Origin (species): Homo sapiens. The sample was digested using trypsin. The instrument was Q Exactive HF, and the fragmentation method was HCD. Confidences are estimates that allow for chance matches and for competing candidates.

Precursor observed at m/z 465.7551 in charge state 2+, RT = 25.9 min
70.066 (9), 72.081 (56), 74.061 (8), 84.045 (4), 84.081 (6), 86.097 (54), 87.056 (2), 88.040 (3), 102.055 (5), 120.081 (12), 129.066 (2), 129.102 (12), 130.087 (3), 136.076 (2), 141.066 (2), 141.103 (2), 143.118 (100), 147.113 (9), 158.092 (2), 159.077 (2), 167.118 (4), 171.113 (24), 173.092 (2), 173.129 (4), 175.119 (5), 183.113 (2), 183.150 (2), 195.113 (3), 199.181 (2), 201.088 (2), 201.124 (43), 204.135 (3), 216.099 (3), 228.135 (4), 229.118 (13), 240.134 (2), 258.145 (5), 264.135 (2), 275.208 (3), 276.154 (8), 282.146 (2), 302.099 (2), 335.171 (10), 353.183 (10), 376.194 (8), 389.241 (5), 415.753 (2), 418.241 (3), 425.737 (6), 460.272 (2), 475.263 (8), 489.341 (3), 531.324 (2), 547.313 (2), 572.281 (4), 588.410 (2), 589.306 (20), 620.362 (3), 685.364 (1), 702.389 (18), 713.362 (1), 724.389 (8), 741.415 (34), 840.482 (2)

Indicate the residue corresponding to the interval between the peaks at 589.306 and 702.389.
The gap amounts to 113.083; the matching residue is leucine or isoleucine (L/I) at residue mass 113.084.

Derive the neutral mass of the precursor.
Subtract 1.00728 from the m/z and multiply the result by 2: 929.496 Da.

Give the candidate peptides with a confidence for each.
DIINVSNR - very strong

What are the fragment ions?
72.08 immonium V | 86.10 immonium L/I | 87.06 immonium N | 88.04 a1+ | 158.09 y1-NH3+ | 175.12 y1+ | 201.12 a2+ | 228.14 IN internal | 229.12 b2+ | 376.19 y3+ | 475.26 y4+ | 572.28 y5-NH3+ | 589.31 y5+ | 685.36 y6-NH3+ | 702.39 y6+